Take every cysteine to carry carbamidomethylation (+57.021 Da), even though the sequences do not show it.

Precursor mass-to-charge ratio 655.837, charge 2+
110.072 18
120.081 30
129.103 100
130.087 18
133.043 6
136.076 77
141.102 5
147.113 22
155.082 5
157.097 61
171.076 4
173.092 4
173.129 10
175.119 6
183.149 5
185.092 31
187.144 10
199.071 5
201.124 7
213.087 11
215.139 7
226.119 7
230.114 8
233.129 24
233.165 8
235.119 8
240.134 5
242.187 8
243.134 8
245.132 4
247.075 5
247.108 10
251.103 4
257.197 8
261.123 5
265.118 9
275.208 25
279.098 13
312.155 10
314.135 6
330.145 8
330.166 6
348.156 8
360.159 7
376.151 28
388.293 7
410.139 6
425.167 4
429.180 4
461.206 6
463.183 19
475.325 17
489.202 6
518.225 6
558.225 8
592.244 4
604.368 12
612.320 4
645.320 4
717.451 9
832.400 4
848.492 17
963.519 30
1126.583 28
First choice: SPYDMLESIKK (0.99)
Formula: C58H95N13O19S
Theoretical neutral mass: 1309.6588 Da
Backbone bonds with an ion: 10 of 10
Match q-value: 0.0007
Source protein: Annexin A2 (Anxa2, P07356)
Taxon: Mus musculus
Termini: one end was not made by the enzyme
Order taken from the database: none
Matched peaks:
147.113 → y1
275.208 → y2
388.293 → y3
475.325 → y4
604.368 → y5
717.451 → y6
848.492 → y7
963.519 → y8
1126.583 → y9
612.320 → y10^2+
185.092 → b2
348.156 → b3
463.183 → b4
129.103 → y1-H2O
130.087 → y1-NH3
257.197 → y2-H2O
330.145 → b3-H2O
157.097 → a2
173.129 → SI-CO internal
201.124 → SI internal
215.139 → LE-CO internal
233.129 → PY-CO internal
242.187 → IK internal
243.134 → LE internal
245.132 → ML internal
247.075 → DM internal
251.103 → YD-CO internal
261.123 → PY internal
279.098 → YD internal
312.155 → LES-H2O internal
330.166 → LES internal
360.159 → DML internal
376.151 → PYD internal
410.139 → YDM internal
461.206 → MLES internal
489.202 → DMLE internal
136.076 → imm(Y)

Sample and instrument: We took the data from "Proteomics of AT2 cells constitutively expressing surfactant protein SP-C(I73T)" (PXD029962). The sample material stems from Mus musculus. The sample: strain: C57BL/6J; material: isolated lung alveolar type 2 cells; genotype: Sftpc I73T knock-in with Emc3 deletion in AT2 cells (I73T/CreERT;Emc3 flox/flox). The digesting enzyme was trypsin. Setup: Q Exactive HF, HCD.